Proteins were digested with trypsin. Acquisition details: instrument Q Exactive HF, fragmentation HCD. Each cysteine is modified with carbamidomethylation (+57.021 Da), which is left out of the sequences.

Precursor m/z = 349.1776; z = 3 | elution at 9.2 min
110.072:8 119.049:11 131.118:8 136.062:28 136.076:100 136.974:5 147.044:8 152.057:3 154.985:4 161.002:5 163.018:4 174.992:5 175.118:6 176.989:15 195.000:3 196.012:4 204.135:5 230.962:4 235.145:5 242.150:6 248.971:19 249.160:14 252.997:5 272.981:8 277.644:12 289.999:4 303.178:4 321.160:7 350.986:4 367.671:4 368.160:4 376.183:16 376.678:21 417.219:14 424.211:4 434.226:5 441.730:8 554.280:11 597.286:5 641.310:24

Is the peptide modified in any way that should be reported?
Modifications to report: none.

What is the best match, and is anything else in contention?
YLQSHNQR [almost certain]

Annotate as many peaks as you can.
  110.07 immonium H
  136.08 immonium Y
  175.12 y1
  242.15 int(LQ)
  249.16 a2
  277.64 y4²⁺
  303.18 y2
  321.16 y5²⁺
  376.18 y6-H2O²⁺
  376.68 y6-NH3²⁺
  417.22 y3
  441.73 y7²⁺
  554.28 y4
  641.31 y5